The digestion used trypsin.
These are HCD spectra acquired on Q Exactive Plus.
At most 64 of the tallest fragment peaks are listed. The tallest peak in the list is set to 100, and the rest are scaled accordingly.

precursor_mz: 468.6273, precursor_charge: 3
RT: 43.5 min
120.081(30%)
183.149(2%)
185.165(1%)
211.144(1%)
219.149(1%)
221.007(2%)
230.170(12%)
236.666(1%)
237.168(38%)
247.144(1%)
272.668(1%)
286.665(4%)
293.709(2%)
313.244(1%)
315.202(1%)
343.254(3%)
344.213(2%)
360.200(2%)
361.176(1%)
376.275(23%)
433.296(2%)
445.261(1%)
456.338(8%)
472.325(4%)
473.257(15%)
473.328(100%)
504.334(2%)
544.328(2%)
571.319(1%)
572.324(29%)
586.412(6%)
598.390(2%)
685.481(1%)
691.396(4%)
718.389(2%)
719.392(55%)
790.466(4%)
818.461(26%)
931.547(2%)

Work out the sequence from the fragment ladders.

The 3+ precursor ion, m/z 468.6273, has neutral mass 1402.860 Da.

y fragments, read from the C-terminus, starting with one water and one proton (19.018):
y1 376.275: +357.257 = K(+229.16)
y2 473.328: +97.053 = P
y3 586.412: +113.084 = L/I
y4 685.481: +99.069 = V
Gap from the last y ion to MH+: 718.39 = residues not identified by this step

Reading the b ions from the N-terminus, with a proton (1.007) as the start:
b1 344.213: +343.206 = N with the terminal +229.16
b2 473.257: +129.044 = E
b3 572.324: +99.067 = V
b4 719.392: +147.068 = F
b5 818.461: +99.069 = V
b6 931.547: +113.086 = L/I
Gap between the last b ion and the whole peptide (MH+, less water): 454.31 = tentatively K(+229.16) + P, order unknown

(tmt)-NEVFVLPK(tmt) is the matched peptide, and its calculated mass is 1402.859 Da. The ladders do not distinguish L from I.

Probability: 0.99
Fragment annotation:
- y2, 473.328
- b4, 719.392
- y2^2, 237.168
- immonium F, 120.081
- b3, 572.324
- b5, 818.461
- y1, 376.275
- b2, 473.257
- intact tag, 230.170
- y3, 586.412
- a5, 790.466
- a4, 691.396
- b6, 931.547
- y3^2, 293.709
- a3, 544.328
- b1, 344.213
- internal LP-CO, 183.149
- internal VF-CO, 219.149
- a2, 445.261
- y4, 685.481
- internal LP, 211.144
- internal VF, 247.144